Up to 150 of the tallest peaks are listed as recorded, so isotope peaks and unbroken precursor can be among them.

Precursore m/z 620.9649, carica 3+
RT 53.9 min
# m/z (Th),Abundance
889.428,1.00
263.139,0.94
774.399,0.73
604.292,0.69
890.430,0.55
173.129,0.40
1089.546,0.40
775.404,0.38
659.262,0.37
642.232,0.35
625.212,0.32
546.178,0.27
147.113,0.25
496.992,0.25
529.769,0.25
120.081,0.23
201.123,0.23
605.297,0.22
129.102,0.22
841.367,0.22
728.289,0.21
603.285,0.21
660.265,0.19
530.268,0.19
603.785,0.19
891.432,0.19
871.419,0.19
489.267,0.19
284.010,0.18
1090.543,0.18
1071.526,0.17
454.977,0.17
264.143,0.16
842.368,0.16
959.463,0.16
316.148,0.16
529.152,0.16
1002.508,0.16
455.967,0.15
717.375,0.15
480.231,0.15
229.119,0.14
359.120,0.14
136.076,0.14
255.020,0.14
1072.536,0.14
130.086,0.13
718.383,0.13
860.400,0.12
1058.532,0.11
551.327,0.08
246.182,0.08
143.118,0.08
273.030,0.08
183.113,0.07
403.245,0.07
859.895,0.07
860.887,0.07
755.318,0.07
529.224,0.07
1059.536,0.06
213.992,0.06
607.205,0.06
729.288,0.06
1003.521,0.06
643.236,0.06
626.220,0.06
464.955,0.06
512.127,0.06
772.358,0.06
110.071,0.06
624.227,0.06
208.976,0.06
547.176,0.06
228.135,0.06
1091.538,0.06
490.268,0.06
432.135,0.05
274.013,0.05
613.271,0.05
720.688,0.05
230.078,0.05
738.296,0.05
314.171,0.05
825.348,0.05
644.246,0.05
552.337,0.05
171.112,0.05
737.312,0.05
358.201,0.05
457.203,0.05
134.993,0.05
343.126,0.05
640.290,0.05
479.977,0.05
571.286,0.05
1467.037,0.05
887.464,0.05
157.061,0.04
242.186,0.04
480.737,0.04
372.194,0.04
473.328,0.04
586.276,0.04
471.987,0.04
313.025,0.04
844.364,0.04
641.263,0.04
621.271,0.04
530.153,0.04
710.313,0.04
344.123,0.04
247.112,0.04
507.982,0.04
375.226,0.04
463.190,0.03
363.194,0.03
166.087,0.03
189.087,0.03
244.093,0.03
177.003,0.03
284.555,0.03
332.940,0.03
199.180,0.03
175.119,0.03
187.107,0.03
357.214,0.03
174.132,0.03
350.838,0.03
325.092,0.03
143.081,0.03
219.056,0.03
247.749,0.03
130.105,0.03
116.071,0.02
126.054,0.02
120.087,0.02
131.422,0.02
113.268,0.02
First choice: NSDN(deam)NLLSLDGLDNEVK, tentative, 50% / N(deam)SDNNLLSLDGLDNEVK, tentative, 45%
Protein: Trafficking protein particle complex subunit 8 (TRAPPC8, Q9Y2L5) | Protein's organism: Homo sapiens | Observed mass: 1859.873 Da
Peak annotations (best match): 889.428 -> y(8), 774.399 -> y(7), 604.292 -> y(5), 890.430 -> y(8) isotope, 173.129 -> internal-LS-CO, 1089.546 -> y(10), 775.404 -> y(7) isotope, 659.262 -> b(6), 642.232 -> b(6)-NH3, 546.178 -> b(5), 147.113 -> y(1), 201.123 -> internal-LS, 605.297 -> y(5) isotope, 129.102 -> y(1)-H2O, 841.367 -> b(8)-H2O, 660.265 -> b(6) isotope, 891.432 -> y(8) 2nd isotope, 871.419 -> y(8)-H2O, 489.267 -> y(4), 1090.543 -> y(10) isotope, 1071.526 -> y(10)-H2O, 842.368 -> b(8)-H2O isotope, 316.148 -> internal-SLD, 529.152 -> b(5)-NH3, 1002.508 -> y(9), 717.375 -> y(6), 229.119 -> internal-LD, 359.120 -> internal-DNE, 1072.536 -> y(10)-H2O isotope, 130.086 -> y(1)-NH3, 718.383 -> y(6) isotope, 246.182 -> y(2), 143.118 -> internal-GL-CO, 183.113 -> internal-LS-H2O, 755.318 -> b(7)-NH3, 643.236 -> b(6)-NH3 isotope, 772.358 -> b(7), 228.135 -> internal-NL, 1091.538 -> y(10) 2nd isotope, 490.268 -> y(4) isotope, 432.135 -> b(4), 230.078 -> internal-N(deam)N, 171.112 -> internal-GL, 358.201 -> y(3)-NH3, 586.276 -> y(5)-H2O, 530.153 -> b(5)-NH3 isotope, 375.226 -> y(3), 244.093 -> internal-NE, 357.214 -> y(3)-H2O, 174.132 -> internal-LS-CO isotope, 130.105 -> y(1)-H2O isotope

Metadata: Origin (species): Homo sapiens. Digested with trypsin. The experiment used HCD for fragmentation.